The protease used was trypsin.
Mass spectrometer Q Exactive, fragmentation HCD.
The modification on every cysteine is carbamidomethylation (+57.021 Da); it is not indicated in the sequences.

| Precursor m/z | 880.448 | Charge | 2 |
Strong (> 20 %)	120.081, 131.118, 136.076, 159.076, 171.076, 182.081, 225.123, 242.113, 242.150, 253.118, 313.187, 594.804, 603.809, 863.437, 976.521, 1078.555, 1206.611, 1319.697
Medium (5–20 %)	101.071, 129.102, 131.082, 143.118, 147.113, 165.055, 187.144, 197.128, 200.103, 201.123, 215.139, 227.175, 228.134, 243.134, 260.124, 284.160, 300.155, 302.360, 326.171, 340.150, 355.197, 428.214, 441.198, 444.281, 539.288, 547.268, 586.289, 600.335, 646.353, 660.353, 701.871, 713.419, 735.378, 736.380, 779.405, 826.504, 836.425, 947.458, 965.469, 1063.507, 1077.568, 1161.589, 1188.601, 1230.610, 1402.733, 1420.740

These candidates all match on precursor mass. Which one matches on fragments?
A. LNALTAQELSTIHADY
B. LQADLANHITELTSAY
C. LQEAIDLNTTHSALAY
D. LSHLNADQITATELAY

Option: B; peptide: LQADLANHITELTSAY. Count the b and y ions that match: 2 for A, 16 for B, 4 for C and 3 for D.

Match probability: 99%
Peak annotations:
101.071 → immonium Q
131.082 → internal SA-CO
136.076 → immonium Y
159.076 → internal SA
182.081 → y1
187.144 → internal IT-CO
197.128 → internal IT-H2O
200.103 → internal QA
215.139 → internal IT
225.123 → b2-NH3
242.113 → internal TSA-H2O
242.150 → b2
243.134 → internal EL
253.118 → y2
260.124 → internal TSA
300.155 → internal ADL
313.187 → b3
340.150 → y3
428.214 → b4
441.198 → y4
539.288 → b10²⁺
594.804 → b11-H2O²⁺
603.809 → b11²⁺
660.353 → b12²⁺
701.871 → b13-H2O²⁺
863.437 → b8
976.521 → b9
1077.568 → b10
1188.601 → b11-H2O
1206.611 → b11
1319.697 → b12
1402.733 → b13-H2O
1420.740 → b13